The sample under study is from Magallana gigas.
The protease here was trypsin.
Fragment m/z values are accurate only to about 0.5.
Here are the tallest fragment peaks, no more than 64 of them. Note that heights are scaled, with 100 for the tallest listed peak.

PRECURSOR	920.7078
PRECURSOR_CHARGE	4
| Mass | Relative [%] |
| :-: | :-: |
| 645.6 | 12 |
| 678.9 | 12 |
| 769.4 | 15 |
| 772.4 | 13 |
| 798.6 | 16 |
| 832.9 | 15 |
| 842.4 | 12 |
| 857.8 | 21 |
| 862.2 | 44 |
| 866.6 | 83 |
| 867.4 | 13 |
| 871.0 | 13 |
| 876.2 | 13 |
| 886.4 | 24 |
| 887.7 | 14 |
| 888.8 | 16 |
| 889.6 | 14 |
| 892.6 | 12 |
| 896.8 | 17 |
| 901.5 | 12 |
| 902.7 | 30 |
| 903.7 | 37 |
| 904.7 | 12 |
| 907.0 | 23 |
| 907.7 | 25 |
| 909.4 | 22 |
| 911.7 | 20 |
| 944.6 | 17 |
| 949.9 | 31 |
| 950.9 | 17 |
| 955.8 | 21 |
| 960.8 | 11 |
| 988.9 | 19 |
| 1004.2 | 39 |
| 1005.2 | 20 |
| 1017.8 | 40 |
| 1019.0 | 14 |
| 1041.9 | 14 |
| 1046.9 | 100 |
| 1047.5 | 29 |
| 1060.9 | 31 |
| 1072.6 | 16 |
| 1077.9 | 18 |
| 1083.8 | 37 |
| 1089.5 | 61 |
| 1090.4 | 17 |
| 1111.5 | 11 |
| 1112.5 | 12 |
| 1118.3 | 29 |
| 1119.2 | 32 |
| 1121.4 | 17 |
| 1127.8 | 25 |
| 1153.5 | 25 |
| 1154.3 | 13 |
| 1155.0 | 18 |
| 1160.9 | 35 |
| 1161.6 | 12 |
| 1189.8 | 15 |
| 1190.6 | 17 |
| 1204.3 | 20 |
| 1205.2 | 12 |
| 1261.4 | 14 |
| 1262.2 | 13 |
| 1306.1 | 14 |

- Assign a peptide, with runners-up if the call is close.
  ISTLQSSVQQSNTADLSQQMQDVQSQLDSEKKK [99%]

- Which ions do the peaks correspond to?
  [(1190.6, "y10"), (960.8, "y16^2+"), (1004.2, "y17^2+"), (1060.9, "y18^2+"), (1118.3, "y19^2+"), (1204.3, "y21^2+"), (1261.4, "y22^2+"), (1017.8, "y27^3+"), (1046.9, "y28^3+"), (1089.5, "y29^3+"), (1160.9, "y31^3+"), (944.6, "b9"), (1072.6, "b10")]

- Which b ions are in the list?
  b9 and b10.

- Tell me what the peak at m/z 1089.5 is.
  That's y29^3+ at m/z 1089.5, in other words the last 29 residues (QSSVQQSNTADLSQQMQDVQSQLDSEKKK), charge 3+.